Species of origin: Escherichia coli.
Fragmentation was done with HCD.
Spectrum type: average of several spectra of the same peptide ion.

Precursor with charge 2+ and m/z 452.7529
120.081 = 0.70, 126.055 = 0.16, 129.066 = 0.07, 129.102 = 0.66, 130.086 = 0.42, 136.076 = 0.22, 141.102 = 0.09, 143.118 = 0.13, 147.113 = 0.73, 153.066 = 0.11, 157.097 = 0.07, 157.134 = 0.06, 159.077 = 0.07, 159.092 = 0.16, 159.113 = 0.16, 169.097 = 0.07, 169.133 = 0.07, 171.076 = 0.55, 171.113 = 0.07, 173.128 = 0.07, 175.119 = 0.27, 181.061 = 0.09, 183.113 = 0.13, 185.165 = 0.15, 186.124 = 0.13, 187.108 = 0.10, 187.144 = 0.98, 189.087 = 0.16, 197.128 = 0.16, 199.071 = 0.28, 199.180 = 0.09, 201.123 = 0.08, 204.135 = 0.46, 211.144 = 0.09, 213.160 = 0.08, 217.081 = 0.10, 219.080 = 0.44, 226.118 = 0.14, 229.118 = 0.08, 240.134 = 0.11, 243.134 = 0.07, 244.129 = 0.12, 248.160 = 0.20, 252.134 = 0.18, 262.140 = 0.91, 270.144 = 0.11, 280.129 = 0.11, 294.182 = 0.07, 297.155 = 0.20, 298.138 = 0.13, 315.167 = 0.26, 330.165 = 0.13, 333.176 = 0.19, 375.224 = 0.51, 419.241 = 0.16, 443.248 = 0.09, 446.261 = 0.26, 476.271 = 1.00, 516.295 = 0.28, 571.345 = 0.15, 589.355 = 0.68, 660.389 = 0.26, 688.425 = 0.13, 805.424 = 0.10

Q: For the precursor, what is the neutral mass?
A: In daltons, 903.491, from (m/z − 1.00728) × 2.

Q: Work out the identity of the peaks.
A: 129.102: y1-H2O, 130.086: y1-NH3, 147.113: y1, 189.087: a2, 199.071: b2-H2O, 217.081: b2, 244.129: y2-H2O, 262.140: y2, 298.138: b3-H2O, 330.165: int. TLD, 375.224: y3, 443.248: int. LTLD, 476.271: y4, 571.345: y5-H2O, 589.355: y5, 688.425: y6

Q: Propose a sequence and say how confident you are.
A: {"ESVLTLDK": "very strong, 99%"}

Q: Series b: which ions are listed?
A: b2.

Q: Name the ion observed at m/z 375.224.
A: Peak m/z 375.224 -> y3: the last 3 residues (LDK), charge 1+.

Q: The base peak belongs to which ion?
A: The peak at m/z 476.271 is the ion y4, which here means the last 4 residues (TLDK), charge 1+.